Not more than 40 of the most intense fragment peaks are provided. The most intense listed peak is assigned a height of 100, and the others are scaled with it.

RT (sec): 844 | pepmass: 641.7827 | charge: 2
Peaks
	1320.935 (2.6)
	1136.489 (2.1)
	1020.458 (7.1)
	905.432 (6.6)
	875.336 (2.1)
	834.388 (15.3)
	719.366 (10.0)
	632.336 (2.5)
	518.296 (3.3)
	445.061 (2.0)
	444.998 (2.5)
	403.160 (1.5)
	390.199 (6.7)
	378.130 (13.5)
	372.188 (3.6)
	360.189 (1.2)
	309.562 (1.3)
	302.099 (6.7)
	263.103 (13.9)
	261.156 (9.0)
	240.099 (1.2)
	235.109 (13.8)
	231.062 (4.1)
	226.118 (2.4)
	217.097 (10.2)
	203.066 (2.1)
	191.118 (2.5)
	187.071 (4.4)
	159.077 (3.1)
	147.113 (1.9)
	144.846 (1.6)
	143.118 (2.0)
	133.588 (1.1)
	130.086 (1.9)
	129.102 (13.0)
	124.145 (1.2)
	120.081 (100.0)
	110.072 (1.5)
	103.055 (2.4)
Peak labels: 147.113 y1 +K; 261.156 y3 +GG; 390.199 y4 +E; 518.296 y5 +K; 632.336 y6 +N; 719.366 y7 +S; 360.189 y7++; 834.388 y8 +D; 905.432 y9 +A; 1020.458 y10 +D; 263.103 b2 +FD; 378.130 b3 +D; 129.102 y1-H2O; 130.086 y1-NH3; 372.188 y4-H2O; 235.109 a2; 159.077 internal DA-CO; 187.071 internal DA; 203.066 internal DS; 231.062 internal DD; 302.099 internal DDA; 120.081 imm(F)
Proposed sequence: FDDADSNKEGGK (high)
Molecular formula: C52H79N15O23
Calculated mass: 1281.5473 Da
Precursor error: +2.7 ppm
Intensity explained: 86%
Cleavages seen: 9 of 11
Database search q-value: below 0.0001
Observed mass: 1281.551 Da
Order not shown by the fragments: F1-D2

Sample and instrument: The sample: material: cell pellet. The peptides result from digestion with trypsin. Recorded on Q Exactive.